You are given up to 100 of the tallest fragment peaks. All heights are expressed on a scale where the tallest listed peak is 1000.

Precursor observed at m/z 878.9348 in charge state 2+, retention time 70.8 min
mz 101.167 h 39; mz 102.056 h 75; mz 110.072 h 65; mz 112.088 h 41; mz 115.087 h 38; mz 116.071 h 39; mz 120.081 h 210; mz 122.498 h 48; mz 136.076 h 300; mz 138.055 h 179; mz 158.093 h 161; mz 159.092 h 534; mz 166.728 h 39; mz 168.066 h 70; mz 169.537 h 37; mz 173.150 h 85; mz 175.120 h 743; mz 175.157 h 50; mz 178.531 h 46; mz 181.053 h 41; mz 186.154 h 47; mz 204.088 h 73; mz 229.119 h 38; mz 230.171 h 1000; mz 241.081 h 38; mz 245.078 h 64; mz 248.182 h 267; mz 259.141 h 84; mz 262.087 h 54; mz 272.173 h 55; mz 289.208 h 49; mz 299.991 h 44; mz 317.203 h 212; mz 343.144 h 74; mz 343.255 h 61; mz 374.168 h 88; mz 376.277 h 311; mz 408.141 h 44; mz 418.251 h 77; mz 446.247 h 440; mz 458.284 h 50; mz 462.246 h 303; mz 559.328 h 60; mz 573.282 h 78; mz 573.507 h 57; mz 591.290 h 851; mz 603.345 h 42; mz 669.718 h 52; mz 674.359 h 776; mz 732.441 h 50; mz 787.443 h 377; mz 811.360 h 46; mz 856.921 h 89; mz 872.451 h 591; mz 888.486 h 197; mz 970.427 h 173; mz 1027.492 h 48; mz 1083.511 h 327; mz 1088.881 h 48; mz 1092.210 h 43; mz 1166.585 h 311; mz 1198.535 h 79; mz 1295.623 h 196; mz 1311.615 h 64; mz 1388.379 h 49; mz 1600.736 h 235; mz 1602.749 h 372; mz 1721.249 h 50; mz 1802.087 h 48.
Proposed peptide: (tmt)-SELDITYDEWTR, 99%
Explained intensity: 66%
Cleavages seen: 9 of 11
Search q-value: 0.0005
Measured neutral mass: 1755.855 Da
Fragment assignments:
mz,ion
175.120,y1 +R
462.246,y3 +WT
591.290,y4 +E
970.427,y7 +TYD
1083.511,y8 +I
1198.535,y9 +D
1311.615,y10 +L
317.203,b1 +(tmt)-S
446.247,b2 +E
559.328,b3 +L
674.359,b4 +D
787.443,b5 +I
888.486,b6 +T
1166.585,b8 +YD
1295.623,b9 +E
158.093,y1-17
259.141,y2-17
573.282,y4-18
289.208,a1
418.251,a2
229.119,LD internal
245.078,DE internal
408.141,YDE internal
102.056,imm. E
112.088,imm. R-17
136.076,imm. Y
159.092,imm. W
230.171,whole tag

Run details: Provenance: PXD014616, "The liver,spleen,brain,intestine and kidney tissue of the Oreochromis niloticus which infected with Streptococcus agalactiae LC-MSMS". Sample: Oreochromis niloticus niloticus. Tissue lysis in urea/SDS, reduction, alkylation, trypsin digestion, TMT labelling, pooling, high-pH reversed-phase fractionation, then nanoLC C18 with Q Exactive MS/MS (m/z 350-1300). Recorded for this sample: fraction: 5. Peptides were generated by digestion with trypsin. Instrument and fragmentation method: Q Exactive, HCD.